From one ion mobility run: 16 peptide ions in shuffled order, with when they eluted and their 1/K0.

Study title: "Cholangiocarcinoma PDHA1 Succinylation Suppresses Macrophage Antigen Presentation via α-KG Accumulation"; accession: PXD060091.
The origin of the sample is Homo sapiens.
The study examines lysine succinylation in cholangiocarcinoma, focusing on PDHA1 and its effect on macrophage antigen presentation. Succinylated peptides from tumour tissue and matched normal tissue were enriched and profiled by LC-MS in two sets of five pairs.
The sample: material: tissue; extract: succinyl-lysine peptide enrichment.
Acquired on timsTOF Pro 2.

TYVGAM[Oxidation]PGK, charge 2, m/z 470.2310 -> 1/K0 0.809, RT 8.8 min
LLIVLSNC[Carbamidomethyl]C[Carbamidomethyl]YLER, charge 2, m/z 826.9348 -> 1/K0 1.102, RT 49.8 min
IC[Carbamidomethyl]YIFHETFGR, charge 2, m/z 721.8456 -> 1/K0 1.012, RT 36.6 min
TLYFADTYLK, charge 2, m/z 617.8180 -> 1/K0 0.962, RT 44.3 min
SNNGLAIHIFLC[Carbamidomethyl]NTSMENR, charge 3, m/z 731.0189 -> 1/K0 0.900, RT 46.4 min
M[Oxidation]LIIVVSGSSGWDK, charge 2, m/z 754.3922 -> 1/K0 1.032, RT 44.7 min
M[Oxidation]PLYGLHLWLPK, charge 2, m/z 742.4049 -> 1/K0 1.066, RT 50.3 min
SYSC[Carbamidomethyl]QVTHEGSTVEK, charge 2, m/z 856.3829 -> 1/K0 1.097, RT 9.0 min
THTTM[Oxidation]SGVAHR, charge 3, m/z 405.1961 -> 1/K0 0.741, RT 5.6 min
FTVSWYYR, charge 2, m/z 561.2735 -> 1/K0 0.899, RT 42.5 min
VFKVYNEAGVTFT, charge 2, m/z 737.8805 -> 1/K0 1.014, RT 40.6 min
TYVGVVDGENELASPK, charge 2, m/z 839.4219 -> 1/K0 1.091, RT 32.1 min
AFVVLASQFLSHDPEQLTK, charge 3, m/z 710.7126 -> 1/K0 0.972, RT 52.3 min
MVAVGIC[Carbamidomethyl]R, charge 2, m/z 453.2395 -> 1/K0 0.801, RT 22.6 min
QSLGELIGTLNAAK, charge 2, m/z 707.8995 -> 1/K0 1.019, RT 49.4 min
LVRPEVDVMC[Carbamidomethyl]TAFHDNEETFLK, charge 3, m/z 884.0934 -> 1/K0 1.082, RT 45.9 min